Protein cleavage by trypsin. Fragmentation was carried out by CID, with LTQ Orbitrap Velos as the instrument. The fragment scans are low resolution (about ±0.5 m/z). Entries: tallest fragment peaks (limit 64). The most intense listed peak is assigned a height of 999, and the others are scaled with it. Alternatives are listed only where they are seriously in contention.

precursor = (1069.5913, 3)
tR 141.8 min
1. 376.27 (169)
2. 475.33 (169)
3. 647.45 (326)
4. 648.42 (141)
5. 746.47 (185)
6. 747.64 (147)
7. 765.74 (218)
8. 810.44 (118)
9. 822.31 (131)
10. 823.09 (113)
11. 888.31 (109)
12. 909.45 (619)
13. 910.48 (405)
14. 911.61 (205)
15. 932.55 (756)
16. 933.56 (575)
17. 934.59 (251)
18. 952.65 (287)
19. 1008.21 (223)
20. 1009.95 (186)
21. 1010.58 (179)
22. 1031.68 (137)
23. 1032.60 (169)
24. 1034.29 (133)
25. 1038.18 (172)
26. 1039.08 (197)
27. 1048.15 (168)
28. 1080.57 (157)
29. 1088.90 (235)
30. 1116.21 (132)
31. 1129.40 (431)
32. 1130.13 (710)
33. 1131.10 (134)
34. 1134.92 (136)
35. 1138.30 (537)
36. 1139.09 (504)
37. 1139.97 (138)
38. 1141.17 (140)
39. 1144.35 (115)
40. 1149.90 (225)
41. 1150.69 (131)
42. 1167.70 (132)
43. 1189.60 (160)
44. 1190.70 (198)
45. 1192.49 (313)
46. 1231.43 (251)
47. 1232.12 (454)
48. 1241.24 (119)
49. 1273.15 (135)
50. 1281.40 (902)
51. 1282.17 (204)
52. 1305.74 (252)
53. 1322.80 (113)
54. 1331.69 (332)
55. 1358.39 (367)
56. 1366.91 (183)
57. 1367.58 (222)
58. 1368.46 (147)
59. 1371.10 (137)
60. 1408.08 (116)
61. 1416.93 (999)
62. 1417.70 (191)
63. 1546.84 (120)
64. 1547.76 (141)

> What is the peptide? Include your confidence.
  (+229.16)-HQMALVPC(+125.05)VLTLNQDGTVWVTAVK(+229.16) | 99%

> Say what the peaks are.
- y1, 376.27
- y2, 475.33
- y4, 647.45
- y5, 746.47
- y6, 932.55
- y7, 1031.68
- y9, 1189.60
- y12, 1546.84
- y18^2+, 1149.90
- b5, 810.44
- b6, 909.45
- b11, 1547.76
- b13^2+, 888.31
- b15^2+, 1009.95
- b16^2+, 1038.18
- b17^2+, 1088.90
- b18^2+, 1138.30
- b19^2+, 1231.43
- b22^2+, 1366.91
- y4 M+1, 648.42
- b6 M+1, 910.48
- y6 M+1, 933.56